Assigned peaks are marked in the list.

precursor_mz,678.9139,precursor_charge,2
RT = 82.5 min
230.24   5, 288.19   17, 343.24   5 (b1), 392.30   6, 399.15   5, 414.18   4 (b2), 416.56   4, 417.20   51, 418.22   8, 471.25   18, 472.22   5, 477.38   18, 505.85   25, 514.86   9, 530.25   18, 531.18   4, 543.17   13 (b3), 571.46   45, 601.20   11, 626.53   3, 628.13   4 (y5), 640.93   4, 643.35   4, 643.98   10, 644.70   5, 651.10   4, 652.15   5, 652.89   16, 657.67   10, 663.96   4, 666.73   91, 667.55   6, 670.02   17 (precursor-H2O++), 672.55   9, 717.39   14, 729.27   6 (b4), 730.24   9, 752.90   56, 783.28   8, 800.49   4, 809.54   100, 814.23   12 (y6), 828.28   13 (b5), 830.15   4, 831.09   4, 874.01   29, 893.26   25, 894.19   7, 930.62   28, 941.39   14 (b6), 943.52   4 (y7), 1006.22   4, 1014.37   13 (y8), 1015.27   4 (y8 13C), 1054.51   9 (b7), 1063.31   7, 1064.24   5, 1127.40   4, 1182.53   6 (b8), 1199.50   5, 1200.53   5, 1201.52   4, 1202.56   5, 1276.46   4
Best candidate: [+229.1629]-LAEWVLIQR
Posterior probability: 0.90
Not ruled out: none in contention
Precursor error: +0.3 ppm
Cleavages seen: 8 of 8
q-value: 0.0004
Taxon: Mus musculus

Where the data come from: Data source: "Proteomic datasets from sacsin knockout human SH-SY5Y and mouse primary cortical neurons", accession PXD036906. The origin of the sample is Mus musculus. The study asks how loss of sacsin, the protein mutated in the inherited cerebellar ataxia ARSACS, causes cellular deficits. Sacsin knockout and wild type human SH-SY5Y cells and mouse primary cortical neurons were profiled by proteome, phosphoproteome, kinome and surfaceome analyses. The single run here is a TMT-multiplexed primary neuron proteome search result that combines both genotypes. Proteins were digested with trypsin. MS/MS fragmentation: CID. Expect fragment mass errors of up to 0.5 m/z.